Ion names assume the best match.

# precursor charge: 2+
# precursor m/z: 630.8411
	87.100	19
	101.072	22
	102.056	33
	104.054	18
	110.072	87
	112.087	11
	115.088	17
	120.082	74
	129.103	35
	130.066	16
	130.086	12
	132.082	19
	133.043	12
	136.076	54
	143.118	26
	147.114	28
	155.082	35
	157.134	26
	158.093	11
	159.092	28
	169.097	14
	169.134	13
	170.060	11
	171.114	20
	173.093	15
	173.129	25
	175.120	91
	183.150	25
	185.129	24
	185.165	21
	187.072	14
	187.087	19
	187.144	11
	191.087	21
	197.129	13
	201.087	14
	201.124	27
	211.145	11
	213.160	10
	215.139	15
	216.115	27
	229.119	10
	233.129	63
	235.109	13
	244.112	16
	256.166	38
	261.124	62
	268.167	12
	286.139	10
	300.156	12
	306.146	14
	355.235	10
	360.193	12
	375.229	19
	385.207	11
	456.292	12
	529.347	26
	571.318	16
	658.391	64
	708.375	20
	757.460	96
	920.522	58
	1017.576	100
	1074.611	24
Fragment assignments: immonium E (102.056), immonium R-NH3 (112.087), immonium Y (136.076), y1-NH3 (158.093), immonium W (159.092), y1 (175.120), a2 (216.115), b2 (244.112), int(VEA) (300.156), int(AVLA) (355.235), int(PYV) (360.193), y5 (529.347), y6 (658.391), y7 (757.460), y8 (920.522), y9 (1017.576)
Ranking:
- GWPYVEAVLAR - 98%
PTMs: none | Chemical formula: C60H89N15O15 | Monoisotopic mass: 1259.6663 Da | Source protein: DSBA-like thioredoxin domain protein (SRIMR7_34085, A0ABY3ZBN0) | Position in protein: 75-85 | Protein's organism: Streptomyces rimosus

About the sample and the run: Sampled organism(s): Streptomyces rimosus subsp. rimosus. Conditions of this sample: material: cells. Proteins were subjected to digestion with trypsin. Instrument: Q Exactive HF. Note that fragments of known charge are reported as if singly charged.